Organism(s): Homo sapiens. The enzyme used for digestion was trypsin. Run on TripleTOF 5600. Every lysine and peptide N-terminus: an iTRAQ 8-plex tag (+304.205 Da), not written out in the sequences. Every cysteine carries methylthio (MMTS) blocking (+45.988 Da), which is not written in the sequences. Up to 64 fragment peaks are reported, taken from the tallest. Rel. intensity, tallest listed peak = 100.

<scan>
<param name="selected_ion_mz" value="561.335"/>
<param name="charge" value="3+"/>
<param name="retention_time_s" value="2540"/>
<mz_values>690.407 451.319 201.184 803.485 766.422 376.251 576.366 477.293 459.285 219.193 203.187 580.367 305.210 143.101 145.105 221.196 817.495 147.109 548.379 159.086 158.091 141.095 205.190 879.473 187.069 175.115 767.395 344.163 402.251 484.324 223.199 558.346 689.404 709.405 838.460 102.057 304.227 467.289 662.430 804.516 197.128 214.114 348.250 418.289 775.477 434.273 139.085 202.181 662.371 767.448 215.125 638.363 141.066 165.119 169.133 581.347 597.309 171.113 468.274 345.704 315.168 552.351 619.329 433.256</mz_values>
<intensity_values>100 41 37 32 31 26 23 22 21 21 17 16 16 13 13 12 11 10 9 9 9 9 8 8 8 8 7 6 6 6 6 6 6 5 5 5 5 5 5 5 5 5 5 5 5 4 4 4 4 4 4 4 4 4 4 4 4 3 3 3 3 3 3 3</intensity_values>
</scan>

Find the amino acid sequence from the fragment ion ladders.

Converting the precursor at m/z 561.335 (3+) to neutral mass gives 1680.983 Da.

The y-ion series, read from the C-terminus, with a start of 19.018 (water plus a proton):
y1 451.319: +432.301 = K(+304.21)
y2 580.367: +129.048 = E
y3 709.405: +129.038 = E
y4 766.422: +57.017 = G
Remaining mass between the last y ion and MH+: 915.57 = an open gap

Series: b; read from: N-terminus; start: a proton (1.007):
b1 376.251: +375.244 = A with the terminal +304.21
b2 477.293: +101.042 = T
b3 576.366: +99.073 = V
b4 690.407: +114.041 = N
b5 803.485: +113.078 = L/I

From b 803.485, y 766.422 and the neutral mass: 113.09 = L/I

The peptide comes out as ATVNLLGEEK, calculated mass 1680.987 Da. These steps cannot tell L from I.

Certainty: near certain, 99%
Fragment annotation: {"451.319": "y1", "580.367": "y2", "709.405": "y3", "766.422": "y4", "376.251": "b1", "477.293": "b2", "576.366": "b3", "690.407": "b4", "803.485": "b5", "459.285": "b2-H2O", "558.346": "b3-H2O", "348.250": "a1", "548.379": "a3", "171.113": "int(LG)", "315.168": "int(TVN)"}